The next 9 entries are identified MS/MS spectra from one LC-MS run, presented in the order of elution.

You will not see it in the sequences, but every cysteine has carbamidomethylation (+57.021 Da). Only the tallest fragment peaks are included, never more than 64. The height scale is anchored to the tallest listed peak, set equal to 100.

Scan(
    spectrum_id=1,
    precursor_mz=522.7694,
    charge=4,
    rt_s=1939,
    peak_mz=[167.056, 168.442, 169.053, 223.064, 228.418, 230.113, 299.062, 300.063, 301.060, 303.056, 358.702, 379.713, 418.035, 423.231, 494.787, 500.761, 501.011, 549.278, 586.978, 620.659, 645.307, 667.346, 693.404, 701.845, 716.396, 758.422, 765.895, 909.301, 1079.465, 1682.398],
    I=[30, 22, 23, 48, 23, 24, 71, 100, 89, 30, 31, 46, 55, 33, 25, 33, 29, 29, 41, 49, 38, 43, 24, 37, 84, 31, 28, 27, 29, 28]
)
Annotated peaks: 716.396: y6, 358.702: y6++, 645.307: y11++, 701.845: y12++ +I, 765.895: y13++ +K, 230.113: b3 +AGT
Call: AGTTLNKIEENSNPTKNEK (90%)
PTMs: none
Chemical formula: C86H146N26O34
Explained intensity: 20%
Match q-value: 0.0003
From protein: HTH OST-type domain-containing protein (PBANKA_1115200, A0A509AM20)
Location: 69-87

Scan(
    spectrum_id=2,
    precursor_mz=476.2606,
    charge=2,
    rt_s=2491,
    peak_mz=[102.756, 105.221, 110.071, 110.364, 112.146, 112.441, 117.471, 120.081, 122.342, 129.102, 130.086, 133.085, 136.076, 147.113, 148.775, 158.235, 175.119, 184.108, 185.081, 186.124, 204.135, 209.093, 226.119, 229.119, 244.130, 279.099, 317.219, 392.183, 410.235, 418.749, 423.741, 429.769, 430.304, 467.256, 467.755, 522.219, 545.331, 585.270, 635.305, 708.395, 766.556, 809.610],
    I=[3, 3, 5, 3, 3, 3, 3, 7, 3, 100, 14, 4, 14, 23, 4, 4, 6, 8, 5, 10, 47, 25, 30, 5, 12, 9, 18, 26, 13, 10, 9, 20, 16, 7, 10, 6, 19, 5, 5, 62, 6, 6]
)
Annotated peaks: 147.113: y1 +K, 204.135: y2 +G, 317.219: y3 +L, 430.304: y4 +L, 545.331: y5 +D, 708.395: y6 +Y, 418.749: y7++ +K, 244.130: b2 +DK, 522.219: b4 +YD, 635.305: b5 +L, 129.102: y1-H2O, 130.086: y1-NH3, 186.124: y2-H2O, 410.235: y7-NH3++, 226.119: b2-H2O, 467.256: p-H2O++, 229.119: int. DL, 279.099: int. YD, 392.183: int. YDL, 136.076: Imm-Y
Call: DKYDLLGK (99%)
PTMs: none
Chemical formula: C43H70N10O14
Explained intensity: 75%
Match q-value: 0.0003
From protein: WD repeat-containing protein 65, putative (PBANKA_1035700, A0A509AL87)
Location: 1160-1167

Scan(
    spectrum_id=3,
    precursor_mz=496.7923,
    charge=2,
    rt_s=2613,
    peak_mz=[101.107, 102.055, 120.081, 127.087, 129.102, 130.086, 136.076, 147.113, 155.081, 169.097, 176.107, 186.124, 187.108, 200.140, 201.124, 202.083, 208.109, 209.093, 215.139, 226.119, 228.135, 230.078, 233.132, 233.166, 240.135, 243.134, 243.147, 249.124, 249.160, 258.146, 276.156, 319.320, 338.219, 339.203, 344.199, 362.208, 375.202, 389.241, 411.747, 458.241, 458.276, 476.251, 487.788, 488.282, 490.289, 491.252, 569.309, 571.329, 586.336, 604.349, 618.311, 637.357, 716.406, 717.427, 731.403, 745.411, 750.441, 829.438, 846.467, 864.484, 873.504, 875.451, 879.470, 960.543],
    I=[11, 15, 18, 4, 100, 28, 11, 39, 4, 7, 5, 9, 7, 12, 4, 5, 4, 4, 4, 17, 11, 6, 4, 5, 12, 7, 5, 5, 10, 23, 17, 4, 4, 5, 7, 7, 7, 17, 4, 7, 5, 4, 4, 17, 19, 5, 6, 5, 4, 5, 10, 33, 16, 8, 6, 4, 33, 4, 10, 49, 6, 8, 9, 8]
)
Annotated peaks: 147.113: y1 +K, 276.156: y2 +E, 389.241: y3 +L, 490.289: y4 +T, 637.357: y5 +F, 750.441: y6 +I, 864.484: y7 +N, 243.147: b2 +KN, 604.349: b5 +IFT, 717.427: b6 +L, 846.467: b7 +E, 129.102: y1-H2O, 130.086: y1-NH3, 258.146: y2-H2O, 226.119: b2-NH3, 338.219: b3-H2O, 339.203: b3-NH3, 586.336: b5-H2O, 101.107: a1, 487.788: p-H2O++, 488.282: p-NH3++, 200.140: int. NI-CO, 215.139: int. TL, 228.135: int. NI, 243.134: int. LE, 249.124: int. FT, 344.199: int. IFT-H2O, 362.208: int. IFT, 375.202: int. NIF, 476.251: int. NIFT, 491.252: int. FTLE, 102.055: Imm-E, 120.081: Imm-F
Call: KNIFTLEK (99%)
PTMs: none
Chemical formula: C46H77N11O13
Explained intensity: 73%
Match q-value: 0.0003
From protein: DNA polymerase (PBANKA_0613200, A0A509AH41)
Location: 526-533

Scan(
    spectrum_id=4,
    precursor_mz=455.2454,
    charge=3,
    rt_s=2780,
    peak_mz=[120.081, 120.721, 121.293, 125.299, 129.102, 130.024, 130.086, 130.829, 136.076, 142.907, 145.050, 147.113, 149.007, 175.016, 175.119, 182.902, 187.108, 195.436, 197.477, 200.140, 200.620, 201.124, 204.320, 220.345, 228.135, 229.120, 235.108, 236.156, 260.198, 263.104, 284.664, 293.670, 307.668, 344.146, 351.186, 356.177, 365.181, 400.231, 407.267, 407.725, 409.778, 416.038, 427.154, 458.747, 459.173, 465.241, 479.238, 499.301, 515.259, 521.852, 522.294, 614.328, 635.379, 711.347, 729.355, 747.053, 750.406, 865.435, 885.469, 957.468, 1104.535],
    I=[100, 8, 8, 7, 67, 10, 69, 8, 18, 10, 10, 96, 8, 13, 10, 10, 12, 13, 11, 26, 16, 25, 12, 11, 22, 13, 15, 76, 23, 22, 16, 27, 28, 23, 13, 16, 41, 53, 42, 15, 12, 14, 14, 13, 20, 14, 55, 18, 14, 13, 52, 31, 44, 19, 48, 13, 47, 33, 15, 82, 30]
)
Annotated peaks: 147.113: y1 +K, 260.198: y2 +I, 407.267: y3 +F, 522.294: y4 +D, 635.379: y5 +L, 750.406: y6 +D, 865.435: y7 +D, 400.231: b3 +RKD, 200.620: b3++, 499.301: b4 +V, 614.328: b5 +D, 307.668: b5++, 729.355: b6 +D, 365.181: b6++, 957.468: b8 +LD, 479.238: b8++, 1104.535: b9 +F, 129.102: y1-H2O, 130.086: y1-NH3, 711.347: b6-H2O, 356.177: b6-H2O++, 201.124: int. DL-CO, 229.120: int. DL, 235.108: int. DF-CO, 263.104: int. DF, 344.146: int. DDL, 459.173: int. DDLD, 120.081: Imm-F
Call: RKDVDDLDFIK (99%)
PTMs: none
Chemical formula: C60H98N16O20
Explained intensity: 69%
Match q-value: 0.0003
From protein: WD repeat-containing protein, putative (PBANKA_1428300, A0A509B079)
Location: 1003-1013

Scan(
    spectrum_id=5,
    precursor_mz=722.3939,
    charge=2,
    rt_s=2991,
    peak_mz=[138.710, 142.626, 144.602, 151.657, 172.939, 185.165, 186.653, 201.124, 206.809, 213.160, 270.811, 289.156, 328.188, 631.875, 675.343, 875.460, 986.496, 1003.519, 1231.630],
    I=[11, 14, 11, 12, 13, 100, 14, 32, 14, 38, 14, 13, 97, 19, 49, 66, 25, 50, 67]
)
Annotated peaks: 675.343: y6, 875.460: y8 +SI, 1003.519: y9 +Q, 1231.630: y11 +DI, 213.160: b2 +VI, 328.188: b3 +D, 986.496: y9-NH3, 185.165: a2, 201.124: int. SI
Call: VIDIQSINSNNVK (90%)
PTMs: none
Chemical formula: C61H106N18O22
Explained intensity: 80%
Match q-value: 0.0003
From protein: Protein transport protein SEC7, putative (PBANKA_1306800, A0A509ARA7)
Location: 1922-1934

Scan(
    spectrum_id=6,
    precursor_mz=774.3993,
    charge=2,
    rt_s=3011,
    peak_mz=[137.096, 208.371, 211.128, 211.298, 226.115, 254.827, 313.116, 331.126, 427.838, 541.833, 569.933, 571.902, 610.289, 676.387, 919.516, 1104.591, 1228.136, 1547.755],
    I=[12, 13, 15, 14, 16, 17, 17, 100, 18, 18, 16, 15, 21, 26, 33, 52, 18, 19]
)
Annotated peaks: 676.387: y6, 919.516: y9 +GSV, 1104.591: y11 +GQ, 331.126: b3 +TND, 313.116: b3-H2O
Call: TNDIGQGSVLSSEIK (90%)
PTMs: none
Chemical formula: C64H110N18O26
Explained intensity: 52%
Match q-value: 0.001
From protein: Selenide water dikinase, putative (PBANKA_0811600, A0A509ANI8)
Location: 220-234

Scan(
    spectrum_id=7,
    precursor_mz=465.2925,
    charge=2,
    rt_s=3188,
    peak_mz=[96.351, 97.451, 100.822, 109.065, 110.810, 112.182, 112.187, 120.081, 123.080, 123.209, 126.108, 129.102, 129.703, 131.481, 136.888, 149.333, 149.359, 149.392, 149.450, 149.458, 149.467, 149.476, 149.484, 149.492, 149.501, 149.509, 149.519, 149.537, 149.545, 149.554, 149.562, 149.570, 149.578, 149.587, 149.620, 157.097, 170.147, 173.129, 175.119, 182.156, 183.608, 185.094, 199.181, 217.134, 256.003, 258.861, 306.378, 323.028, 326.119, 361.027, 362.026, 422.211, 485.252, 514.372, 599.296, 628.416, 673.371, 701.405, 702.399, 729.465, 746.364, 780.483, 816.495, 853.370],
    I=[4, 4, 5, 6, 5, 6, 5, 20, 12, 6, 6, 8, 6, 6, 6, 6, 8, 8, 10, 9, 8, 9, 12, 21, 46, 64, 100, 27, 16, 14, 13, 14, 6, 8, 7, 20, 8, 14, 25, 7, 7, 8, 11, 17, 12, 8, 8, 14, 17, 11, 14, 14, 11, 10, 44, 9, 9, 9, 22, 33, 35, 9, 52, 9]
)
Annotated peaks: 175.119: y1 +R, 514.372: y4 +LLI, 628.416: y5 +N, 729.465: y6 +T, 816.495: y7 +S, 173.129: a2
Call: ISTNLLIR (90%)
PTMs: none
Chemical formula: C41H76N12O12
Explained intensity: 15%
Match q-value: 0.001
From protein: Nucleic acid binding protein, putative (PBANKA_0300700, A0A509AFI1)
Location: 555-562

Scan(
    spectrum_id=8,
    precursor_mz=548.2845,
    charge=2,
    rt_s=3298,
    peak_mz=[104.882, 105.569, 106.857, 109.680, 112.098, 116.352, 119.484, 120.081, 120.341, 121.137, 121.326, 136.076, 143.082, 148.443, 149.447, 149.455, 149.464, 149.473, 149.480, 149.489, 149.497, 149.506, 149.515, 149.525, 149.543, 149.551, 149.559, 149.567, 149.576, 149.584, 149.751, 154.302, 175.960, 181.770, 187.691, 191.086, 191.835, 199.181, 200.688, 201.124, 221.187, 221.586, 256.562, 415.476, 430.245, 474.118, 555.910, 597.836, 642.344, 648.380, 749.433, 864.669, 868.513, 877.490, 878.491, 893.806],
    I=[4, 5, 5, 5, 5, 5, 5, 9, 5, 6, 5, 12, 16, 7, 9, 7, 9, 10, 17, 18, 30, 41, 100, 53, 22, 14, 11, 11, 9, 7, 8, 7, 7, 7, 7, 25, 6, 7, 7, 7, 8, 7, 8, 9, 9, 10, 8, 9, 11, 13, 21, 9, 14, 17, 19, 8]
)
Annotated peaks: 648.380: y5, 749.433: y6 +T, 877.490: y7 +Q, 430.245: y7-H2O++, 191.086: a2, 120.081: Imm-F
Call: SMQTLNVFR (90%)
PTMs: none
Chemical formula: C47H78N14O14S
Explained intensity: 13%
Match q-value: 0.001
From protein: WD repeat-containing protein, putative (PBANKA_1428300, A0A509B079)
Location: 184-192

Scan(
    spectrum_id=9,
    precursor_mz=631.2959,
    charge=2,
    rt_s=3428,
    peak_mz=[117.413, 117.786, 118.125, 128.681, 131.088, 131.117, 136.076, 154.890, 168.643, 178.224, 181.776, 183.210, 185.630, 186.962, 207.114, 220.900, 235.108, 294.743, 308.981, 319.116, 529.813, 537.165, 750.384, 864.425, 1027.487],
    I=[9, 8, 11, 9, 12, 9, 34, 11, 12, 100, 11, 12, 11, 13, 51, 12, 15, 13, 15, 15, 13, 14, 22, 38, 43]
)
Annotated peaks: 750.384: y6, 864.425: y7 +N, 1027.487: y8 +Y, 235.108: b2 +SF, 207.114: a2, 136.076: Imm-Y
Call: SFYNFEEVAR (90%)
PTMs: none
Chemical formula: C58H80N14O18
Explained intensity: 39%
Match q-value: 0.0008
From protein: Alpha/beta hydrolase (PBANKA_1322000, A0A509APL2)
Location: 678-687

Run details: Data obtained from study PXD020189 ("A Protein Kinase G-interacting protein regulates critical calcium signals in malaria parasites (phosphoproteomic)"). This sample is of Plasmodium berghei ANKA origin. The study examines how the cGMP-dependent protein kinase PKG controls calcium signals in malaria parasites through its partner protein ICM1. Phosphoproteomic analysis in Plasmodium berghei gametocytes maps a densely phosphorylated ICM1 region whose phosphorylation depends on PKG activity. The sample: strain: ANKA. The peptides result from digestion with trypsin. Analysis was carried out on Orbitrap Fusion Lumos.